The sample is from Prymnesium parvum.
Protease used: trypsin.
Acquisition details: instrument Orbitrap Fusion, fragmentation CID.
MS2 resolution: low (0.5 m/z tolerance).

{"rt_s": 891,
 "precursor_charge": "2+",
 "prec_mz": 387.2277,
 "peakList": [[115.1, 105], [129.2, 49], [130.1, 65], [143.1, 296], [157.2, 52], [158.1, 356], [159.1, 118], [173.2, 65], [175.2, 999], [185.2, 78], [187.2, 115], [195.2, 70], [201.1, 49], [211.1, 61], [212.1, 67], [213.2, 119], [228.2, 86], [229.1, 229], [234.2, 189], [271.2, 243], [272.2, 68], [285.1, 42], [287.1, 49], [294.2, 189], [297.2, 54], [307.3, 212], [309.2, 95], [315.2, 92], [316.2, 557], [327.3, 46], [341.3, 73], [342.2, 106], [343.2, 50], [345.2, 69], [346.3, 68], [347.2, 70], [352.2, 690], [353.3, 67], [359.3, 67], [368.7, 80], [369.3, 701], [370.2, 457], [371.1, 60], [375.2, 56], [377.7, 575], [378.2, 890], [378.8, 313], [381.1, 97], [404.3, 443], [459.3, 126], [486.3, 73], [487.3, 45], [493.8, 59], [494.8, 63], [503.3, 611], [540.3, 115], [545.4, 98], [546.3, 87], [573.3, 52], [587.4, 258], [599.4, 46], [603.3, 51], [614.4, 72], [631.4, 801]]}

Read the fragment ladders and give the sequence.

From precursor m/z 387.2277 and charge 2+, the neutral mass comes to 772.441 Da.

y ladder as read from the C-terminus, with water plus a proton (19.018) as the base:
y2 234.2: +215.2 = a gap that may be K/Q + S, or N + T (this step gives no order)
y3 347.2: +113.0 = L/I
y4 404.3: +57.1 = G
y5 503.3: +99.0 = V
y6 631.4: +128.1 = K/Q
Last y ion to MH+: 142.0 = possibly A + A

b series, N-terminal residue first, counted from a proton (1.007):
b2 143.1: +142.1 = possibly A + A
b3 271.2: +128.1 = K/Q
b(n) 540.3: +269.1 = a gap that may be L/I + R (this step gives no order)
MH+ minus water minus the last b ion: 215.1 = a gap that may be K/Q + S, or N + T (this step gives no order)

From these steps alone: [142.1](K/Q)VGL[215.2]. Mass does not tell L from I, so L stands for either.

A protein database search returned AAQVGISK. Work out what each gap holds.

The gap of 142.1 is AA, calculated 142.074.
The gap of 215.2 is SK, calculated 215.127.
Calculated mass 772.444 Da; observed 772.441 Da.

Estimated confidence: confident
Explained peaks: 234.2 is y2 | 347.2 is y3 | 404.3 is y4 | 503.3 is y5 | 631.4 is y6 | 316.2 is y6^2 | 143.1 is b2 | 271.2 is b3 | 540.3 is b6 | 129.2 is y1-18 | 130.1 is y1-17 | 486.3 is y5-17 | 614.4 is y6-17 | 115.1 is a2 | 342.2 is a4 | 599.4 is a7 | 352.2 is y7^2 or b4-18 | 378.2 is precursor-18^2